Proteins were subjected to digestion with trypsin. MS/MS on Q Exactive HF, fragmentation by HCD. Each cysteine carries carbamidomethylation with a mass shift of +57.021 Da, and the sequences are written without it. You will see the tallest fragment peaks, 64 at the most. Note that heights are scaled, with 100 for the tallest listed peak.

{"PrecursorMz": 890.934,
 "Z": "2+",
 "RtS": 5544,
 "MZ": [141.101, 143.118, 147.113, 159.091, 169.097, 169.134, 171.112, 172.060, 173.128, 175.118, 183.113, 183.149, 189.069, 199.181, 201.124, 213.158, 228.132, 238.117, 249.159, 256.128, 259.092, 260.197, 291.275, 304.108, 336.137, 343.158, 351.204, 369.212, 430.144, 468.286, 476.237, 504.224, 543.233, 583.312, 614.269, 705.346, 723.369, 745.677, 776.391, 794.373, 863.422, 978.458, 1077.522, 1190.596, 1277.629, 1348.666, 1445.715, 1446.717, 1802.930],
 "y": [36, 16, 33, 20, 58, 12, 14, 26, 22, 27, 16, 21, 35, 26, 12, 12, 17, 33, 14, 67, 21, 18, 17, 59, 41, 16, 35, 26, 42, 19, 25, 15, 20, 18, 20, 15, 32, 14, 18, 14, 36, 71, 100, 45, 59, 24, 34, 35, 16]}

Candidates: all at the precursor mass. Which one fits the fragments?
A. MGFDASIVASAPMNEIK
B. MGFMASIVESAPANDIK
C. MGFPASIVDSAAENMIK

C: MGFPASIVDSAAENMIK.

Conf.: confident, 99%
Fragment matches: 147.113 y1; 260.197 y2; 705.346 y6; 776.391 y7; 863.422 y8; 978.458 y9; 1077.522 y10; 1190.596 y11; 1277.629 y12; 1348.666 y13; 1445.715 y14; 723.369 y14^2; 189.069 b2; 336.137 b3; 504.224 b5; 141.101 PA-CO internal; 169.097 PA internal; 173.128 SI-CO internal; 183.113 SI-H2O internal; 201.124 SI internal; 213.158 IV internal; 238.117 PAS-H2O internal; 256.128 PAS internal; 369.212 PASI internal; 1446.717 y14+i